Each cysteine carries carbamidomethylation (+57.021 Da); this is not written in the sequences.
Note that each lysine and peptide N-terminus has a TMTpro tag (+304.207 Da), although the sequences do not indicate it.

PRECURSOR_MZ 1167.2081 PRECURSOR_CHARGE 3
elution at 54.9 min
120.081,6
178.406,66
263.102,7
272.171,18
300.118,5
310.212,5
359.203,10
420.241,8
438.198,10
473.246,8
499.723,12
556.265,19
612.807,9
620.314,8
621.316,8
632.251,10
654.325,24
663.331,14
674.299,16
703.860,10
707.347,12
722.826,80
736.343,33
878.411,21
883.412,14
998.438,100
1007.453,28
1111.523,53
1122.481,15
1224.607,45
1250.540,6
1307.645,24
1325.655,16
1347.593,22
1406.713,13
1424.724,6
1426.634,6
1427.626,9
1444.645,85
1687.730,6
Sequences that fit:
#1 DNSDFDLLTVSETANEPPQDEGNSFNSPR: 0.99
Calculated mass: 3498.5984 Da
Mass error: +1.2 ppm
Matched intensity: 80%
Bonds covered: 21 of 28
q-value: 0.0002
Protein match: Eukaryotic translation initiation factor 3 subunit D (EIF3D, O15371)
Protein's organism: Homo sapiens
Measured neutral mass: 3498.602 Da
Explained peaks:
120.08	Imm-F
263.10	internal DF
272.17	y2
359.20	y3
420.24	b1
438.20	internal NEPP
473.25	y4
620.31	y5
621.32	b3
674.30	y12^2
707.35	y6
722.83	y13^2
736.34	b4
878.41	y8
883.41	b5
998.44	b6
1007.45	y9
1111.52	b7
1122.48	y10
1224.61	b8
1250.54	y11
1307.65	b9-H2O
1325.66	b9
1347.59	y12
1406.71	b10-H2O
1424.72	b10
1426.63	y13-H2O
1427.63	y13-NH3
1444.65	y13
1687.73	y15

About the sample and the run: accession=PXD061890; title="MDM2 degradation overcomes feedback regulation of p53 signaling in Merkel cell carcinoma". The biological material was derived from Homo sapiens. enzyme=trypsin. Mass spectrometer: Orbitrap Fusion Lumos. Fragmentation method: HCD.